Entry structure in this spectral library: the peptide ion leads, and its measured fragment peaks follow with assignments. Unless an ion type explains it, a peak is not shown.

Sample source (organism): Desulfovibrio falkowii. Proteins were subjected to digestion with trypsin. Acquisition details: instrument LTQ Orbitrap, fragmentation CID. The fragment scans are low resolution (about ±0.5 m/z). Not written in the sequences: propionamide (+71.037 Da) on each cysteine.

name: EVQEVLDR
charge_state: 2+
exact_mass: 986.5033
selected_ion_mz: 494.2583
data:
  290.20: 52  # y2
  339.12: 30  # b3-H2O
  380.17: 43  # y6^2
  403.39: 100  # y3
  502.20: 35  # y4
  631.30: 32  # y5
  759.50: 11  # y6
P(correct): 98%

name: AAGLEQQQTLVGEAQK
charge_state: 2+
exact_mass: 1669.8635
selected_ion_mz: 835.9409
data:
  346.05: 16  # y3
  532.30: 73  # y5
  631.41: 35  # y6
  698.40: 13  # b7
  699.20: 7  # b7 isotope
  764.90: 19  # y14^2
  800.57: 16  # y15^2
  845.28: 20  # y8
  927.25: 12  # b9
  973.53: 23  # y9
  1012.59: 8  # a10
  1022.34: 7  # b10-H2O
  1040.61: 26  # b10
  1084.57: 9  # y10-NH3
  1121.55: 13  # b11-H2O
  1139.48: 100  # b11
  1229.46: 7  # y11
  1307.71: 6  # b13-H2O
  1358.48: 10  # y12
  1525.00: 33  # b15
P(correct): 99%

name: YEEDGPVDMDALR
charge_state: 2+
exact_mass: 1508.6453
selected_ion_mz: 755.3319
data:
  264.89: 15  # a2
  421.84: 24  # b3
  487.44: 10  # y9^2
  519.10: 7  # b4-H2O
  609.00: 44  # y11^2
  691.05: 12  # b6
  720.27: 65  # y6
  745.99: 37  # parent-H2O^2
  790.23: 47  # b7
  802.28: 12  # y7-NH3
  819.21: 57  # y7
  887.19: 12  # b8-H2O
  916.35: 33  # y8
  973.44: 100  # y9
  1088.45: 62  # y10
  1217.38: 54  # y11
  1335.40: 23  # b12
P(correct): 99%